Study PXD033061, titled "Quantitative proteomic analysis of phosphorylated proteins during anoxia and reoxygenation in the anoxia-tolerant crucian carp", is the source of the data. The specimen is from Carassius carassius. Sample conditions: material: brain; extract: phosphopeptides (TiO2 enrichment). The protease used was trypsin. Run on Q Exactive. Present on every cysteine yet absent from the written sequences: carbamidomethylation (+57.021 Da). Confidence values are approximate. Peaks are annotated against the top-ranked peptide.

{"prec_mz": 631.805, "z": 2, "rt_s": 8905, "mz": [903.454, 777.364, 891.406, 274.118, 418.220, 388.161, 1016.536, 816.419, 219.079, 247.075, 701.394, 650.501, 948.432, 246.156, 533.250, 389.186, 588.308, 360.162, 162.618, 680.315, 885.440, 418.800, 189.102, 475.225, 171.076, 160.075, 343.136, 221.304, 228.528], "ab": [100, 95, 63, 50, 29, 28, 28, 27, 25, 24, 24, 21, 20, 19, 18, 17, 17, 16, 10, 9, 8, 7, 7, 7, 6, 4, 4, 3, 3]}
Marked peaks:
mz,ion
246.16,y2+ +AR
475.23,y4+ +ND
588.31,y5+ +L
701.39,y6+ +L
816.42,y7+ +D
903.45,y8+ +S
1016.54,y9+ +I
247.08,b2+ +DM
360.16,b3+ +I
885.44,y8-H2O+
219.08,a2+
First choice: DMISDLLNDAR [high, 99%]
Elemental formula: C51H87N15O20S | Calculated mass: 1261.5973 Da | Intensity explained: 43% | Cleavages seen: 7 of 10 | Measured neutral mass: 1261.595 Da | Order taken from the database: D1-M2, N8-D9, A10-R11